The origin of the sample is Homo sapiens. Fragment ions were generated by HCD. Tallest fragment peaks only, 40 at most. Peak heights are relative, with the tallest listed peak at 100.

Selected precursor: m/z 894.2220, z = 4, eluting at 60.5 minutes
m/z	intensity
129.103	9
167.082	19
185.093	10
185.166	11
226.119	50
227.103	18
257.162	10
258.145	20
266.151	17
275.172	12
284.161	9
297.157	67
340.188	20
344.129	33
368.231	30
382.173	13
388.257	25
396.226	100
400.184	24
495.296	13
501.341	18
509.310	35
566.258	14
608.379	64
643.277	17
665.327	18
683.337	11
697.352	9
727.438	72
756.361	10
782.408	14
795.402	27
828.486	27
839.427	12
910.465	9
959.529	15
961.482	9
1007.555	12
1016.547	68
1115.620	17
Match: IVPQAVPSSQPSVVGAGEPMDLGELVGMTPEIIQK [90%]
PTMs: none | Elemental formula: C157H261N39O51S2 | Theoretical neutral mass: 3572.8470 Da | Intensity explained: 81% | From protein: Pre-mRNA-processing factor 19 (PRPF19, Q9UMS4) | Residues the ladder does not order: I1-A5, P7-Q10, P11-L25, P30-E31, Q34-K35
Marked peaks: {"129.103": "y1-18", "167.082": "int PS-18", "185.093": "int PS", "185.166": "a2", "226.119": "int PQ", "227.103": "int EP", "257.162": "y2-18", "258.145": "y2-17", "266.151": "int VPS-18", "275.172": "y2", "284.161": "int VPS", "297.157": "int PQA", "340.188": "int PEI", "344.129": "int PMD", "388.257": "y3", "396.226": "int VPQA", "400.184": "int PSSQ", "501.341": "y4", "509.310": "b5", "608.379": "b6", "643.277": "int PMDLGE", "727.438": "y6", "828.486": "y7", "959.529": "y8", "1007.555": "b10", "1016.547": "y9", "1115.620": "y10"}